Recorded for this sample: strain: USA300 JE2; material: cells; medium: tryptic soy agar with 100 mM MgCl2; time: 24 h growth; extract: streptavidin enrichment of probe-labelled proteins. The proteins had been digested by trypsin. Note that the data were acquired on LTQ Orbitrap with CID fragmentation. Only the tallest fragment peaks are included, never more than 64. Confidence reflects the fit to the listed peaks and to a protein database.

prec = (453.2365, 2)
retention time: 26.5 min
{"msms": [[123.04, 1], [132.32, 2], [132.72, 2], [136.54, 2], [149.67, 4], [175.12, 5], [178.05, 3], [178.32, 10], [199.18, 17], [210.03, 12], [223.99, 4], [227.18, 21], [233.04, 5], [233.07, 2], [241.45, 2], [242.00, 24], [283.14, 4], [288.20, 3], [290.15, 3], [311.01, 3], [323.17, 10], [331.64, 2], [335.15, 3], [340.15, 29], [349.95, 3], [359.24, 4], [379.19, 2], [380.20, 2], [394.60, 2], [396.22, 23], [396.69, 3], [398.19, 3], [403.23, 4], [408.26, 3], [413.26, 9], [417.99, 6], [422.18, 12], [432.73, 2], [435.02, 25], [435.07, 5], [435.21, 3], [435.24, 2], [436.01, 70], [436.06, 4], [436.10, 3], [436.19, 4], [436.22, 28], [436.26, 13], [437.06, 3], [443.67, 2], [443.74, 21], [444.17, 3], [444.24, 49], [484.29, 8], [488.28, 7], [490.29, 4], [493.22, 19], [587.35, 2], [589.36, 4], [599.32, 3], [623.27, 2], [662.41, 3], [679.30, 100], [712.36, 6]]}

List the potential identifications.
LLWASC[Carbamidomethyl]R
ID confidence: 99%

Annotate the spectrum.
679.30 is y5, 340.15 is y5(2+), 227.18 is b2, 493.22 is y4, 199.18 is a2, 422.18 is y3, 413.26 is b3, 484.29 is b4, 175.12 is y1, 396.69 is y6(2+), 335.15 is y2, 331.64 is y5-NH3(2+)

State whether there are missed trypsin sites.
None were missed.

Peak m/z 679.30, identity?
m/z 679.30 = y5; the last 5 residues (WASCR), charge 1+.